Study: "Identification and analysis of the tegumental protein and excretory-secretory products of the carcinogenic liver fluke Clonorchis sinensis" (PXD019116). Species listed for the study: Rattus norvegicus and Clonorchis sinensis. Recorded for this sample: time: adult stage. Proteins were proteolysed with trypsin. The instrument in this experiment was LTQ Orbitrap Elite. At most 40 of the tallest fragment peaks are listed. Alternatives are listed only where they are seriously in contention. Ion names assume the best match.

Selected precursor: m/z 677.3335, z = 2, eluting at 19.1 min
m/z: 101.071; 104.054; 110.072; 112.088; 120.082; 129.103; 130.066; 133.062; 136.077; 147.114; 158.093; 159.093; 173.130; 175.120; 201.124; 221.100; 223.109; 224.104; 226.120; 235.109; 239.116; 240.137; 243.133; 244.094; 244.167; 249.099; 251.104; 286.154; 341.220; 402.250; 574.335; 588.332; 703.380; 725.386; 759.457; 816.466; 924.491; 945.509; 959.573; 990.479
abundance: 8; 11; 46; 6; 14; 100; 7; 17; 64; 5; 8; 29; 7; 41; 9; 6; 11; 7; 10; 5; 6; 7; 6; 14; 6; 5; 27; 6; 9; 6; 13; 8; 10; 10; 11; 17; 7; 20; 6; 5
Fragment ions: imm. Q 101.071; imm. H 110.072; imm. R-17 112.088; y1-17 158.093; imm. W 159.093; y1 175.120; b2 244.094; y3 402.250; y4 588.332; y5 725.386; y7 924.491
Interpretation: DQWAQHWINR (prob. 99%)
Modified residues: none
Formula: C61H84N20O16
Calculated mass: 1352.6374 Da
Matched intensity: 30%
Bond coverage: 6 of 9
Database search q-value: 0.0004
Measured neutral mass: 1352.652 Da